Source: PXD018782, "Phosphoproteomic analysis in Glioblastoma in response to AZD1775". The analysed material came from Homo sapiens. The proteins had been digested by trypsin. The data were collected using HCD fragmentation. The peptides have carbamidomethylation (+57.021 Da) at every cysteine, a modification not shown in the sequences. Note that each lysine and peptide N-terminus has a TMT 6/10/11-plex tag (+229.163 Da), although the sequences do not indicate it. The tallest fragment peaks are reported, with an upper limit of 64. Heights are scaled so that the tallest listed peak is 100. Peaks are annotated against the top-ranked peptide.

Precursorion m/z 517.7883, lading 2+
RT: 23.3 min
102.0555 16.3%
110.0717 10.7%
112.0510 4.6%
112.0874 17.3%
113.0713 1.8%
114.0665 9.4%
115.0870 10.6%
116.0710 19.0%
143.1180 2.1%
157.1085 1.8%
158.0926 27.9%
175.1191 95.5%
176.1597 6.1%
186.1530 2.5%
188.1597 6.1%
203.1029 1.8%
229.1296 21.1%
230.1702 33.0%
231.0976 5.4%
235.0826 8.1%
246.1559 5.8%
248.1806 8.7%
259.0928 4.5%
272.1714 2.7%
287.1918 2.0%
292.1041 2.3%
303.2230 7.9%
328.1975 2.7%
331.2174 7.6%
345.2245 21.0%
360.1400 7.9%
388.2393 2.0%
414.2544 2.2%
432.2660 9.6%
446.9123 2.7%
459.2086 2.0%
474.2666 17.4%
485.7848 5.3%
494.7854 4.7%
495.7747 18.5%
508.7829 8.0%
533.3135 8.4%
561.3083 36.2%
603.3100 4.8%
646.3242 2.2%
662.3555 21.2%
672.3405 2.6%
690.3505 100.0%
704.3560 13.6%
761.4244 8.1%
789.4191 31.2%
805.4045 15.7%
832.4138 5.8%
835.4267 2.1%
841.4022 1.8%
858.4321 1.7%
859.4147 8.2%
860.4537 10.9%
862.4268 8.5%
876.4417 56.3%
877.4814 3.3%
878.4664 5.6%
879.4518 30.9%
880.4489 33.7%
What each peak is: y1 at 175.1191, y2 at 246.1559, y3 at 345.2245, y4 at 474.2666, y5 at 603.3100, y6 at 704.3560, b1 at 331.2174, b2 at 432.2660, b3 at 561.3083, b4 at 690.3505, b5 at 789.4191, b6 at 860.4537, y1-H2O at 157.1085, y1-NH3 at 158.0926, y2-NH3 at 229.1296, y3-NH3 at 328.1975, b2-H2O at 414.2544, b4-H2O at 672.3405, a1 at 303.2230, a3 at 533.3135, a4 at 662.3555, a5 at 761.4244, p-H2O^2+ at 508.7829, internal-TE-CO at 203.1029, internal-TE at 231.0976, internal-EE at 259.0928, internal-TEE at 360.1400, internal-TEEV at 459.2086, E immonium at 102.0555, R-NH3 immonium at 112.0874, intact tag at 230.1702
Best hit: TTEEVAR
Assignment confidence: 99%
PTMs: only the fixed ones
Calculated mass: 1033.5607 Da
Mass error: +1.3 ppm
Share of listed intensity explained: 64%
Protein's organism: Homo sapiens
Observed mass: 1033.562 Da
Order not fixed by the main ion series: none